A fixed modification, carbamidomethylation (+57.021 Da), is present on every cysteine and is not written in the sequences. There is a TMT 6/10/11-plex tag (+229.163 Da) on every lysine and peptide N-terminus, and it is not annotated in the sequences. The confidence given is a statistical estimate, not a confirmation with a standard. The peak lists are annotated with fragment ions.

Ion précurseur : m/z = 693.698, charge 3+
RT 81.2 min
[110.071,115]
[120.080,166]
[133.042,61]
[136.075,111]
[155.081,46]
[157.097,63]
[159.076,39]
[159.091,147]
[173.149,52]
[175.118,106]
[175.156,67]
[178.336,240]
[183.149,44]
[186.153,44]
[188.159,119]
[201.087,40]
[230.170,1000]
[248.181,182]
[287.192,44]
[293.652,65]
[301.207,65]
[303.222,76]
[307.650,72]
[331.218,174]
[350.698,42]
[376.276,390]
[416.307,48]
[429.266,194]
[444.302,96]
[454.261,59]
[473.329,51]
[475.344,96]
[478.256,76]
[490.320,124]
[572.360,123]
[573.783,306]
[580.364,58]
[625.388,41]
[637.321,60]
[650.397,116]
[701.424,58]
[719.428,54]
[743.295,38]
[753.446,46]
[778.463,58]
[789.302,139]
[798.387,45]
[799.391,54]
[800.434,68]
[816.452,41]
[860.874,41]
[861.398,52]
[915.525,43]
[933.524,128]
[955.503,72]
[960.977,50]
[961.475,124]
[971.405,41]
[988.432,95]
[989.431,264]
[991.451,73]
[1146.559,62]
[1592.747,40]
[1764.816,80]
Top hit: unknown

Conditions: Organism(s): Homo sapiens. Sample details: material: lower extremity artery. Protein cleavage by trypsin. Spectra were acquired by HCD fragmentation; the instrument was TripleTOF 5600.